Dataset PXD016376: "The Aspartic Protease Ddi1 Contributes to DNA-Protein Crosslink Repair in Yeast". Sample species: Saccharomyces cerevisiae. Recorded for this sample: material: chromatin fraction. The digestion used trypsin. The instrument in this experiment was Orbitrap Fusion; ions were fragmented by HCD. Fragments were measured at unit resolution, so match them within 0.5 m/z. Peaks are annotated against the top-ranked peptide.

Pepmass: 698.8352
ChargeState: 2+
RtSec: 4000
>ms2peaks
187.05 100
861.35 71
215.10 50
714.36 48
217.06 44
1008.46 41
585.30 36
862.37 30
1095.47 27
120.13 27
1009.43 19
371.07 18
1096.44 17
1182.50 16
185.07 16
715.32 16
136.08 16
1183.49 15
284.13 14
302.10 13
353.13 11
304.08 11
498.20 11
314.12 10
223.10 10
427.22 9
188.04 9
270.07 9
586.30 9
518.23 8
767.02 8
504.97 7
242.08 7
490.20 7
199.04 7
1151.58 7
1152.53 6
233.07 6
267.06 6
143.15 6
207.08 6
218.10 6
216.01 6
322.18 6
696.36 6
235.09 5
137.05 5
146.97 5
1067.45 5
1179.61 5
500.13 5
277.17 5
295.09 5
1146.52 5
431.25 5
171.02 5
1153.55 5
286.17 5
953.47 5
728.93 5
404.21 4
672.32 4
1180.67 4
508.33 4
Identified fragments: 185.07 (y1 +R[+10.0083]), 314.12 (y2 +E), 427.22 (y3 +I), 498.20 (y4 +A), 585.30 (y5 +S), 714.36 (y6 +E), 861.35 (y7 +F), 431.25 (y7++), 1008.46 (y8 +F), 1095.47 (y9 +S), 1182.50 (y10 +S), 215.10 (b2 +DV), 302.10 (b3 +S), 696.36 (y6-H2O), 284.13 (b3-H2O), 371.07 (b4-H2O), 518.23 (b5-H2O), 187.05 (a2), 508.33 (a5), 120.13 (imm F), 586.30 (y5 isotope), 715.32 (y6 isotope), 862.37 (y7 isotope), 1009.43 (y8 isotope), 1096.44 (y9 isotope)
Suggested sequence: DVSSFFESAIER[+10.0083] - 99%
Precursor error: +0.9 ppm | Share of listed intensity explained: 67% | Bond coverage: 10 of 11 | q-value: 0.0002 | Observed mass: 1395.656 Da | Order not shown by the fragments: D1-V2